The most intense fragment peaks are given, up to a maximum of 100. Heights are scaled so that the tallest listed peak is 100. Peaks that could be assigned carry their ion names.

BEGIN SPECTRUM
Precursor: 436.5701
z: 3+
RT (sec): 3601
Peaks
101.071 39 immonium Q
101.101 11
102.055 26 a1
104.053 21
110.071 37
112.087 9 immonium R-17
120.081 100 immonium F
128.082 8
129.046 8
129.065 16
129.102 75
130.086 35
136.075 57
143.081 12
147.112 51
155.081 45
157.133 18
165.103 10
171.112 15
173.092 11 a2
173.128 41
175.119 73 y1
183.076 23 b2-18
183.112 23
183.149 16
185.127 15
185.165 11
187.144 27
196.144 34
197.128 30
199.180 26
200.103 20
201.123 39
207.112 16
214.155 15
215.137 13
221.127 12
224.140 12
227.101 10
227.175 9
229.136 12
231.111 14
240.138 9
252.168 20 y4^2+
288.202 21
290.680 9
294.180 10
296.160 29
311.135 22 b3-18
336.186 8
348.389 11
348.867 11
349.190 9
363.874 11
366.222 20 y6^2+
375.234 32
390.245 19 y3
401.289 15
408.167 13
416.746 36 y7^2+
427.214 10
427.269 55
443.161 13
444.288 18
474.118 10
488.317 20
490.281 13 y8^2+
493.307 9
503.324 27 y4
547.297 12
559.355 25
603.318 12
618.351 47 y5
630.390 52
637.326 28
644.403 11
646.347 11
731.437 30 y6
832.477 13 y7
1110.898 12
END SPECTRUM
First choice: EAQFTLDISKR 99%
Molecular formula: C57H94N16O19
Monoisotopic mass: 1306.6881 Da
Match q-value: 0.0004
Protein match: Uncharacterized protein (AXG93_2675s1350, A0A176VQX4)
Taxon: Marchantia polymorpha

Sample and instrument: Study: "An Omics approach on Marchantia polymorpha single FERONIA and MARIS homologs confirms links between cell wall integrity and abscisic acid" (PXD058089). Organism(s): Marchantia polymorpha. Sample conditions: run type: fraction series; material: thallus with rhizoids; pooled conditions: Tak-1, Tak-2, Mpfer-1, Mpmri-1; extract: strong cation exchange fractionation; fraction: SCX fraction 8. Digest: trypsin. Fragmentation: HCD; instrument: Q Exactive Plus.